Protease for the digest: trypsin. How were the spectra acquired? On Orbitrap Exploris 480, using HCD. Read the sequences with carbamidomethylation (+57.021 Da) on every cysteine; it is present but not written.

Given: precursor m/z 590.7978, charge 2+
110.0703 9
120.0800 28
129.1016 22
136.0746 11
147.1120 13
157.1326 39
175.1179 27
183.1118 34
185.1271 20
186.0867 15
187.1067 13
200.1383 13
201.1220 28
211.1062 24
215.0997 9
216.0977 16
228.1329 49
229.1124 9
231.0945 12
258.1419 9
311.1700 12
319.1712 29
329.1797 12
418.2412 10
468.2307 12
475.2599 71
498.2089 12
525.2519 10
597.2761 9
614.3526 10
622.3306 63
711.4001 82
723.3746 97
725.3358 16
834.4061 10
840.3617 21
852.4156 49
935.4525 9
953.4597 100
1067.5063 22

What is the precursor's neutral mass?
The neutral mass is 1179.581 Da, from (m/z − 1.00728) × 2.

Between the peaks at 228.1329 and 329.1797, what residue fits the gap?
Subtraction gives 101.0468, which matches the residue mass of threonine (T) (101.0477).

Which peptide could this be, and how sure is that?
LNTETFGVSGR [0.99]

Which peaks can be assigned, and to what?
immonium F (120.08); y1 (175.12); int VS (187.11); a2 (200.14); b2-NH3 (211.11); int NT (216.10); b2 (228.13); int TE (231.09); b3-H2O (311.17); y3 (319.17); b3 (329.18); y4 (418.24); y9-H2O^2 (468.23); y5 (475.26); y10-H2O^2 (525.25); y6 (622.33); y7 (723.37); y8-H2O (834.41); y8 (852.42); y9-H2O (935.45); y9 (953.46); y10 (1067.51)

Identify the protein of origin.
Protein LSM14 homolog B (LSM14B, Q9BX40), residues 341 to 351.

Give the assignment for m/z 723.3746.
You are looking at y7 at m/z 723.3746, which corresponds to the last 7 residues (TFGVSGR), charge 1+.

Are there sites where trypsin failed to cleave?
It has none.

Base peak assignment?
m/z 953.4597: y9, the last 9 residues (TETFGVSGR), charge 1+.